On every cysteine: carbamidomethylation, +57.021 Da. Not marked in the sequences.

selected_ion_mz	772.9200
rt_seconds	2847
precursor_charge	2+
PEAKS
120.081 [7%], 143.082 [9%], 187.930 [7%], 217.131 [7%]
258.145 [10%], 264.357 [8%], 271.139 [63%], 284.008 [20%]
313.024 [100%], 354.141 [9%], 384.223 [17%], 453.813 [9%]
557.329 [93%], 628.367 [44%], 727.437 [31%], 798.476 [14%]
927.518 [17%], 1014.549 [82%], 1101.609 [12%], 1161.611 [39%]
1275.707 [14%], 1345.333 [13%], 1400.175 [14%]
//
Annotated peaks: 557.329 = y5 | 628.367 = y6 +A | 727.437 = y7 +V | 798.476 = y8 +A | 927.518 = y9 +E | 1014.549 = y10 +S | 1161.611 = y11 +F | 143.082 = b2 +AA | 271.139 = b3 +Q | 384.223 = b4 +L | 258.145 = y2-H2O | 120.081 = F immonium
Suggested sequence: AAQLFSEAVAPAIEK
Certainty: secure
Molecular formula: C70H113N17O22
Calculated monoisotopic mass: 1543.8246 Da
Share of listed intensity explained: 67%
Protein's organism: Homo sapiens

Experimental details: The sample is from Homo sapiens. Fragmentation used: HCD.